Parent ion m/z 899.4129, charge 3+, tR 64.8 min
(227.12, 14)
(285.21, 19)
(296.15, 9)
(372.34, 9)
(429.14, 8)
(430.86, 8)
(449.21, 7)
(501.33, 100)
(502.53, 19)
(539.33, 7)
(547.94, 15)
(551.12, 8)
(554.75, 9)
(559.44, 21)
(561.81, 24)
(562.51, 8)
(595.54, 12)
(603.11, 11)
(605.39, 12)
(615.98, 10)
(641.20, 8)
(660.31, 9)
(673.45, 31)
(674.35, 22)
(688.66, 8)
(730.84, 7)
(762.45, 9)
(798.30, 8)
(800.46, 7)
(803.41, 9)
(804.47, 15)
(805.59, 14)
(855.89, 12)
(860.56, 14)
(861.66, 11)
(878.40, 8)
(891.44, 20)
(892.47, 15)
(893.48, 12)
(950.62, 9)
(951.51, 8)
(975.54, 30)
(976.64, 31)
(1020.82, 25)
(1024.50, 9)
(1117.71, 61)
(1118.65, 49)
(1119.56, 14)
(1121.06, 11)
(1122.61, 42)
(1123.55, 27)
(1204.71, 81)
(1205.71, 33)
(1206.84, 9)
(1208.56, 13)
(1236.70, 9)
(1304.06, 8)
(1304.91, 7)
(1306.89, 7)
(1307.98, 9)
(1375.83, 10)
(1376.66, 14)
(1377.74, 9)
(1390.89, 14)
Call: FHSPEYVDFLASVSPESMGDPSAAR
Estimated probability: 0.99
Formula: C119H174N30O40S
Calculated mass: 2695.2224 Da
Precursor mass error: -2.1 ppm
Share of listed intensity explained: 59%
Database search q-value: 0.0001
Residues whose order the peaks leave open: F1-H2, P4-V7, L10-A11, S12-V13, P15-E16, G19-D20, P21-R25
Assigned peaks:
ion	m/z
y5+	501.33
y7+	673.45
y8+	804.47
y9+	891.44
y11+	1117.71
y11++	559.44
y12+	1204.71
y12++	603.11
y14+	1390.89
b2+	285.21
b3+	372.34
b7+	860.56
b7++	430.86
b8+	975.54
b9+	1122.61
b9++	561.81
b11+	1306.89
b12-H2O+	1375.83
b12-H2O++	688.66
y5+ isotope	502.53
y11+ isotope	1118.65
b9+ isotope	1123.55
y12+ isotope	1205.71

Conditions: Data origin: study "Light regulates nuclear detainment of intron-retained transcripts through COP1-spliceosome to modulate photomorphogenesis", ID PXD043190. Material from Arabidopsis thaliana was analysed. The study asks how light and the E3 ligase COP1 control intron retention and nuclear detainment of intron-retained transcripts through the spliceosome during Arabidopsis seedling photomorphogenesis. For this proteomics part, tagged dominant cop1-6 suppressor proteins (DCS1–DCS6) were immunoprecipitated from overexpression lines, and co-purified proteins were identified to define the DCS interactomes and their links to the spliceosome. Immunoprecipitation of tagged DCS proteins, on-bead Lys-C/trypsin digestion, StageTip cleanup; Easy-nLC 1200 with a 35 cm C18 column, 75 min gradient; Orbitrap Eclipse DDA with HCD fragmentation and ion-trap MS2. Sample conditions: genotype: DCS4 overexpression (Flag tag); treatment: immunoprecipitation bait DCS4 (Flag tag). Digestion enzyme: trypsin. Ion dissociation was performed by HCD. Expect fragment mass errors of up to 0.5 m/z.